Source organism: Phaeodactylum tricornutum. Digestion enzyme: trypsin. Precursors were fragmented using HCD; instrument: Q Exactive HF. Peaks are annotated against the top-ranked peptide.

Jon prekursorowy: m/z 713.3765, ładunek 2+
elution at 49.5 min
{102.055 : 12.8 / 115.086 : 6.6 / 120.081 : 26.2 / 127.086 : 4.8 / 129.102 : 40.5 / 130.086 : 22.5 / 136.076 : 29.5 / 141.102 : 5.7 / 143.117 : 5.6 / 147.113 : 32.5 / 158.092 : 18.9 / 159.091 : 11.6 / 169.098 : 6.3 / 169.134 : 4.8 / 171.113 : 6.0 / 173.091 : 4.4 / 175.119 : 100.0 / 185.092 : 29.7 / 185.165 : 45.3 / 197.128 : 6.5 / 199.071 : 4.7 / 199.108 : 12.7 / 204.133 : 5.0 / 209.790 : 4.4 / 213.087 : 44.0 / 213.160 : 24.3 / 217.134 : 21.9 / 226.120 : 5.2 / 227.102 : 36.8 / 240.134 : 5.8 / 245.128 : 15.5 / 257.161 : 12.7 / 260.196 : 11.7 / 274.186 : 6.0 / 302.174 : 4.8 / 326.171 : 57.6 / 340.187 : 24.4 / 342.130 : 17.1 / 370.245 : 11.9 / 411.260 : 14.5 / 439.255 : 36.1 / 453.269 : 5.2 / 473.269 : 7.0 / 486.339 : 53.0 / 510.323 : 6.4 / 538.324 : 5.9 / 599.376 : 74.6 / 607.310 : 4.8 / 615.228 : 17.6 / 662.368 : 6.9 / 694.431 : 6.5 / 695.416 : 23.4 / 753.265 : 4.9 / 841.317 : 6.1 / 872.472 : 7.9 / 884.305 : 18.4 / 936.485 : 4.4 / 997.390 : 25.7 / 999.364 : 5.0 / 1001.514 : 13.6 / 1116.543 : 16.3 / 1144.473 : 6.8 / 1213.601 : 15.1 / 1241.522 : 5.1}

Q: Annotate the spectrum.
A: 147.113 y1 +K | 260.196 y2 +L | 599.376 y5 +PEL | 872.472 y8 +SAD | 1001.514 y9 +E | 1116.543 y10 +D | 1213.601 y11 +P | 213.160 b2 +VI | 129.102 y1-H2O | 130.086 y1-NH3 | 185.165 a2 | 326.171 internal IPD | 340.187 internal PEL | 342.130 internal PDE | 453.269 internal PELL | 615.228 internal PDESAD | 102.055 imm. E

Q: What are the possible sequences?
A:
1. VIPDESADPELLK: 0.99

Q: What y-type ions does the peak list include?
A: y1, y2, y5, y8, y9, y10 and y11.

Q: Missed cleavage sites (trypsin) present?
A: No, none.

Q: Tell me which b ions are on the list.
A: b2.

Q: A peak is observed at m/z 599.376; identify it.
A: Assignment for m/z 599.376: y5, i.e. the last 5 residues (PELLK), charge 1+.